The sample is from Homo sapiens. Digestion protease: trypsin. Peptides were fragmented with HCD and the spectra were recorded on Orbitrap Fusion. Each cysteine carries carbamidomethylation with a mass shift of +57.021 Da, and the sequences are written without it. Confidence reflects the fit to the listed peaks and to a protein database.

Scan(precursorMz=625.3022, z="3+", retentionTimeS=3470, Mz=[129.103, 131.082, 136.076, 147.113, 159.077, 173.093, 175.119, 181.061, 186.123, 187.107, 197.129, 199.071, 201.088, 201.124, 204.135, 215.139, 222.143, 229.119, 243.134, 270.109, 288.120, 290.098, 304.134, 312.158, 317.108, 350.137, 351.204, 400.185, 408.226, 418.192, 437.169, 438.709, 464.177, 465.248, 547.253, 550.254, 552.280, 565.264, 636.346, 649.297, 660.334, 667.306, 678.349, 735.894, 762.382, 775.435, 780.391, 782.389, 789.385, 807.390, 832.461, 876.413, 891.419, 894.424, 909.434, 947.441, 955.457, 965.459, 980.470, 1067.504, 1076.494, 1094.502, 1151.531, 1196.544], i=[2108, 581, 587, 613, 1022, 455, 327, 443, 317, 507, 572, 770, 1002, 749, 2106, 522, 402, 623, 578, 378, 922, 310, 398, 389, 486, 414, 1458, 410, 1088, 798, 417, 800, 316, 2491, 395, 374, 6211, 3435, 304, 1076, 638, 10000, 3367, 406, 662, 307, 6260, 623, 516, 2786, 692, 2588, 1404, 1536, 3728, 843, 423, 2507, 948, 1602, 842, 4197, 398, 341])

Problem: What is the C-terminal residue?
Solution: Lysine, K.

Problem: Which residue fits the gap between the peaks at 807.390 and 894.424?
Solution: A gap of 87.034 fits serine (S), residue mass 87.032.

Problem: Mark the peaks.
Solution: 147.113 y1 +K | 204.135 y2 +G | 351.204 y3 +F | 408.226 y4 +G | 465.248 y5 +G | 552.280 y6 +S | 667.306 y7 +D | 780.391 y8 +L | 909.434 y9 +E | 980.470 y10 +A | 1067.504 y11 +S | 1196.544 y12 +E | 418.192 b4 | 565.264 b5 +F | 678.349 b6 +L | 807.390 b7 +E | 894.424 b8 +S | 965.459 b9 +A | 1094.502 b10 +E | 129.103 y1-H2O | 186.123 y2-H2O | 187.107 y2-NH3 | 649.297 y7-H2O | 762.382 y8-H2O | 891.419 y9-H2O | 400.185 b4-H2O | 201.088 b4-NH3++ | 547.253 b5-H2O | 660.334 b6-H2O | 789.385 b7-H2O | 876.413 b8-H2O | 438.709 b8-H2O++ | 947.441 b9-H2O | 1076.494 b10-H2O | 131.082 int. SA-CO | 159.077 int. SA | 201.124 int. LD-CO | 215.139 int. LE-CO | 229.119 int. LD | 243.134 int. LE | 270.109 int. ESA-H2O | 288.120 int. ESA | 290.098 int. SSD | 317.108 int. DSGG | 350.137 int. SDF | 437.169 int. SSDF

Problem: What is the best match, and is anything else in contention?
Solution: KSSDFLESAELDSGGFGK [0.99]